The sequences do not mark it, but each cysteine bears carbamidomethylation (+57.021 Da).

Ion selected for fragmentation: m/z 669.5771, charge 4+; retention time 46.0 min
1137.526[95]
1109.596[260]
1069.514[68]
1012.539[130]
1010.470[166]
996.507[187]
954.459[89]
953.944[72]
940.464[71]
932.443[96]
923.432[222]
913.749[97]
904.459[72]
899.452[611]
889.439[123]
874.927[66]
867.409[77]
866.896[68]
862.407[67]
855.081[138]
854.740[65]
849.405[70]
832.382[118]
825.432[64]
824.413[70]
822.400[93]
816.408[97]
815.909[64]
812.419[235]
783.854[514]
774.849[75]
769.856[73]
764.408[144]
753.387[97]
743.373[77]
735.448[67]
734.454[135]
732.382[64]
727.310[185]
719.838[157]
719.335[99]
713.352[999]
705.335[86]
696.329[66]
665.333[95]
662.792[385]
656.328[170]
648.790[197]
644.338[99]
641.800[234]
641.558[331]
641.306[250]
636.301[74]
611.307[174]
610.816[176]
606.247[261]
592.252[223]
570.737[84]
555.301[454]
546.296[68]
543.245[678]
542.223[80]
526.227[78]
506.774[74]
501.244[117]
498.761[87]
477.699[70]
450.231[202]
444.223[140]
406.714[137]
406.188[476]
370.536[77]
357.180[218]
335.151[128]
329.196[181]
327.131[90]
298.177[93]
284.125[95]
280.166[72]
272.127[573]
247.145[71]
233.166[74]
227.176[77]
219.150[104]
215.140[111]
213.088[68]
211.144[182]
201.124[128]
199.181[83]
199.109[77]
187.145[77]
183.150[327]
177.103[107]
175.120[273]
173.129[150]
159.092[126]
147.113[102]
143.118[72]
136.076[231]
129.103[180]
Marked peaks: y1 (175.12); y2 (335.15); y3 (406.19); y4 (543.25); y4²⁺ (272.13); y5 (656.33); y6 (713.35); y6²⁺ (357.18); y7 (812.42); y7²⁺ (406.71); y8 (899.45); y8²⁺ (450.23); y9 (1012.54); y9²⁺ (506.77); y10 (1109.60); y10²⁺ (555.30); y10³⁺ (370.54); y23³⁺ (854.74); y23⁴⁺ (641.31); b2 (211.14); y4-NH3 (526.23); y6-NH3 (696.33); y10-H2O²⁺ (546.30); y11-H2O²⁺ (610.82); y11-NH3²⁺ (611.31); a2 (183.15); a3 (298.18); VT-CO internal (173.13); LI-CO internal (199.18); VT internal (201.12); PD internal (213.09); LI internal (227.18); PDN internal (327.13); y23⁴⁺+i (641.56); y23³⁺+i (855.08)
Peptide call: LPDNVTFEEGALIEPLSVGIHACR with a calcium ion in place of two protons (+37.947 Da) (unlocalised)
P(correct): 90%
Organism: Homo sapiens

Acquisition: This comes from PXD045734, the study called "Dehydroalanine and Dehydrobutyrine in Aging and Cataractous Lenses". Species of origin: Homo sapiens. Sample details: material: lens fiber cells; extract: urea-insoluble fraction. Protease for the digest: trypsin. Peptides were fragmented with HCD and the spectra were recorded on Q Exactive.